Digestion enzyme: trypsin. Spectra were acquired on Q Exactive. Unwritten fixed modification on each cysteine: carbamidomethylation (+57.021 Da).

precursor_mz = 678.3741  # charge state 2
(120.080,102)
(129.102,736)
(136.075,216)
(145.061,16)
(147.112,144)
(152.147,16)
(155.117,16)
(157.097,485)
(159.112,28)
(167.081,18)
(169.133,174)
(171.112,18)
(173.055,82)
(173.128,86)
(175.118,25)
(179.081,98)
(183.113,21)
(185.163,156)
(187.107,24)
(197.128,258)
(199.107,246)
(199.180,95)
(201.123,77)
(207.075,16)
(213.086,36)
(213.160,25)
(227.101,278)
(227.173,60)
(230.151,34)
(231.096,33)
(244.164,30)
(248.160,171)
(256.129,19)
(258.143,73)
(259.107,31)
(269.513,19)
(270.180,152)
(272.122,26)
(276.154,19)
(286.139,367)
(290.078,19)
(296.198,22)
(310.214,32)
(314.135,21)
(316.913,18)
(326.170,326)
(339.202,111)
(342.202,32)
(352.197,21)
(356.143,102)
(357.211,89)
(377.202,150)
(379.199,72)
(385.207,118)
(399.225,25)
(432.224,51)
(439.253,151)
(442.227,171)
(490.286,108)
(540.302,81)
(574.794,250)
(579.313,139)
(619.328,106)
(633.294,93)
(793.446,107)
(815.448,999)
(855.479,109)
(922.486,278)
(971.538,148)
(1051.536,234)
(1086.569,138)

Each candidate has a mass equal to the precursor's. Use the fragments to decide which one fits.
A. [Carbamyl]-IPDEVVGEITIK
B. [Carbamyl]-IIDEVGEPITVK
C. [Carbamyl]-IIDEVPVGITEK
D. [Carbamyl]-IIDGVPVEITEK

Option: D; peptide: [Carbamyl]-IIDGVPVEITEK. Matched b and y ions stand at 2 for A, 6 for B, 9 for C and 12 for D.

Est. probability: 90%
Identified fragments: 129.102 a1, 145.061 int(DG-CO), 147.112 y1, 157.097 b1, 169.133 int(VP-CO), 173.055 int(DG), 197.128 int(VP), 213.086 int(TE-H2O), 231.096 int(TE), 258.143 y2-H2O, 270.180 b2, 272.122 int(DGV), 276.154 y2, 286.139 int(IDG), 296.198 int(VPV), 326.170 int(PVE), 342.202 int(VEI), 357.211 a3, 377.202 y3, 385.207 b3, 399.225 y7-H2O 2+, 439.253 int(PVEI), 442.227 b4, 490.286 y4, 540.302 int(PVEIT), 619.328 y5, 815.448 y7, 971.538 y9, 1086.569 y10